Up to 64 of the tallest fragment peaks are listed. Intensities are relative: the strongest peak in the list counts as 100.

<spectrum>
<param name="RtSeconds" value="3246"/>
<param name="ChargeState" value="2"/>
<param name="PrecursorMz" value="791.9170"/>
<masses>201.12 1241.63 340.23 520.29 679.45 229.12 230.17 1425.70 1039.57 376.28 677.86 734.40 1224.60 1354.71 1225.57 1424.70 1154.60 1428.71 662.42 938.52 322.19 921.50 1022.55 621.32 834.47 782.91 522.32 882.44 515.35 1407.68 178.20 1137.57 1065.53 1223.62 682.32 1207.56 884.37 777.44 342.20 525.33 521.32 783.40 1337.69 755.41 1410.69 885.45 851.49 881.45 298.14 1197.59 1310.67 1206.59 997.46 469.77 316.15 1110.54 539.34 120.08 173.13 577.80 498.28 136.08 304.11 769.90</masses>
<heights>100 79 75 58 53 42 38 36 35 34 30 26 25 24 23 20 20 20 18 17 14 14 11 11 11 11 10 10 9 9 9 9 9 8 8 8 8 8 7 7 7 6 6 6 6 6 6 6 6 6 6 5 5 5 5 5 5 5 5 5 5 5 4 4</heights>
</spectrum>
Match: DIISDTSGDFRK(tmt)
Est. probability: 0.99
Other contenders: none
Modified residues: a TMT 6/10/11-plex tag on K12
Protein's organism: Mus musculus
Measured neutral mass: 1581.819 Da
Stretches of unproven order: G8-D9, F10-R11
Annotation:
376.28 y1+
679.45 y3+
851.49 y5+
938.52 y6+
469.77 y6++
1039.57 y7+
520.29 y7++
1154.60 y8+
577.80 y8++
1241.63 y9+
621.32 y9++
1354.71 y10+
677.86 y10++
734.40 y11++
229.12 b2+
342.20 b3+
1207.56 b11+
515.35 y2-NH3+
662.42 y3-NH3+
777.44 y4-NH3+
834.47 y5-NH3+
921.50 y6-NH3+
1022.55 y7-NH3+
1137.57 y8-NH3+
1223.62 y9-H2O+
1224.60 y9-NH3+
1337.69 y10-NH3+
201.12 a2+
782.91 prec-H2O++
783.40 prec-NH3++
298.14 int. ISD-H2O
304.11 int. SDT
316.15 int. ISD
120.08 imm. F
230.17 whole tag

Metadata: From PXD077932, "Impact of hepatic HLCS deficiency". Source organism: Mus musculus. enzyme=trypsin. Precursors were fragmented using HCD; instrument: Orbitrap Fusion Lumos.